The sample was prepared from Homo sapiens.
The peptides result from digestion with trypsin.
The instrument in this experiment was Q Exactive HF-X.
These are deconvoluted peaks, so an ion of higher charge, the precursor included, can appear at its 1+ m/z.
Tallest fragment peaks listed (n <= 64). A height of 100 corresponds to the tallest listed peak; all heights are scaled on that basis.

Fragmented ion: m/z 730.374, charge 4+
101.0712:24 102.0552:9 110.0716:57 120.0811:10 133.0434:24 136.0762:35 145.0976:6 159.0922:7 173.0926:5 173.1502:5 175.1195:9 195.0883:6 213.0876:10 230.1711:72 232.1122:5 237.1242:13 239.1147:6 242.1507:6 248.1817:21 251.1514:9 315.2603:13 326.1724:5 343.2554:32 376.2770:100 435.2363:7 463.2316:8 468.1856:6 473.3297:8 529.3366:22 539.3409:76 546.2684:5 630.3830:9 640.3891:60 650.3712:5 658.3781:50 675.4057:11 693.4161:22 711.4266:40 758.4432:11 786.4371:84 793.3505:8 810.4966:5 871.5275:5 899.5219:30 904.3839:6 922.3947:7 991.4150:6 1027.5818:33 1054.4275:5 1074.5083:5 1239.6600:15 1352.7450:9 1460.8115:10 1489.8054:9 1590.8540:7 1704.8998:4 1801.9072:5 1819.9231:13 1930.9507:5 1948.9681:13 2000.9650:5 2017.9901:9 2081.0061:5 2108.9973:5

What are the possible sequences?
  [+229.1629]-IWEQIQPDLHTNDEC[+57.0215]VATYK[+229.1629] | 99%

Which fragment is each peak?
ion	m/z
immonium Q	101.0712
immonium E	102.0552
immonium H	110.0716
immonium C(cam)	133.0434
immonium Y	136.0762
int AT-CO	145.0976
immonium W	159.0922
int AT	173.0926
int PD	213.0876
tag ion	230.1711
int HT	239.1147
int QI	242.1507
int LH	251.1514
a1	315.2603
int PDL	326.1724
b1	343.2554
y1	376.2770
int PDLH	463.2316
int HTND	468.1856
b2	529.3366
y2	539.3409
a3	630.3830
y3	640.3891
b3	658.3781
y4-H2O	693.4161
y4	711.4266
a4	758.4432
b4	786.4371
y5	810.4966
a5	871.5275
b5	899.5219
b6	1027.5818
b8	1239.6600
b9	1352.7450
b10	1489.8054
b11	1590.8540
b12	1704.8998
b13-H2O	1801.9072
b13	1819.9231
b14-H2O	1930.9507
b14	1948.9681
a15	2081.0061
b15	2108.9973